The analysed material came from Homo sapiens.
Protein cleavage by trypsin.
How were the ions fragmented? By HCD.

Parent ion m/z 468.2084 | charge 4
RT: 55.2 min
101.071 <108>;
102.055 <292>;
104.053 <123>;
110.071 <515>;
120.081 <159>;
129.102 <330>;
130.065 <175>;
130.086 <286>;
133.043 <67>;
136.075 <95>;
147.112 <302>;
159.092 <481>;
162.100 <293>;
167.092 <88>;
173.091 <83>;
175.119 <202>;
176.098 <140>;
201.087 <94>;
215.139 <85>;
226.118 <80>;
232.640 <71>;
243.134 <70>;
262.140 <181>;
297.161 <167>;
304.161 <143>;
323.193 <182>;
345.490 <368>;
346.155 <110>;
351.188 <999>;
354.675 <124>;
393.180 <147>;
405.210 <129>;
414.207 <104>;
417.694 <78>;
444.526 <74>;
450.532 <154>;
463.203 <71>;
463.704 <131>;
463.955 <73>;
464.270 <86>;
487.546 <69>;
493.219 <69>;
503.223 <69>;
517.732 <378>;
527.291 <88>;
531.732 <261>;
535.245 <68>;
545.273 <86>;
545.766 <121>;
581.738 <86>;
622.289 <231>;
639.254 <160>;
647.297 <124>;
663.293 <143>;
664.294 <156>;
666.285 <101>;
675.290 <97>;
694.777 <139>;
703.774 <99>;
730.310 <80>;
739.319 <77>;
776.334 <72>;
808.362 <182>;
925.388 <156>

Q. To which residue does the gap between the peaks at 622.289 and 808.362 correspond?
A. The separation is 186.073, consistent with tryptophan (W) at residue mass 186.079.

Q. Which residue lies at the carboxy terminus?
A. Lysine, symbol K.

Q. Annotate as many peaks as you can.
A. y1 (147.11), y2 (262.14), y3 (393.18), y5 (622.29), y6 (808.36), y9^2 (581.74), y10^2 (639.25), y11^2 (703.77), b3 (351.19), b3^2 (176.10), b4 (464.27), b4^2 (232.64), b5^2 (297.16), b6^2 (354.68), b8 (925.39), b8^2 (463.20), b9^2 (531.73), b11^2 (675.29), b11^3 (450.53), b12^2 (739.32), b12^3 (493.22), y1-H2O (129.10), y1-NH3 (130.09), y4-H2O (503.22), y11-H2O^2 (694.78), b3-H2O^2 (167.09), b6-NH3^2 (346.16), b11-H2O^2 (666.29), b12-H2O^2 (730.31), a3 (323.19), parent-H2O^4 (463.70), parent-NH3^4 (463.96), int. IE-CO (215.14), int. IE (243.13), Imm-Q (101.07), Imm-E (102.06), Imm-M (104.05), Imm-H (110.07), Imm-C(cam) (133.04), Imm-W (159.09)

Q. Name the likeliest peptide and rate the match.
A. RGHIEDC(+57.02)GHWTQMDK (confident)

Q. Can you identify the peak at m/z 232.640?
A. mz=232.640; ion=b4^2; description=the first 4 residues (RGHI), charge 2+

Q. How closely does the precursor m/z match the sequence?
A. We calculate m/z 468.2084, so the error is -0.1 ppm.

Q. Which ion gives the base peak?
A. The peak at m/z 351.188 is assigned to b3, which represents the first 3 residues (RGH), charge 1+.

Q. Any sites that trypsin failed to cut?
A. 1, after R1.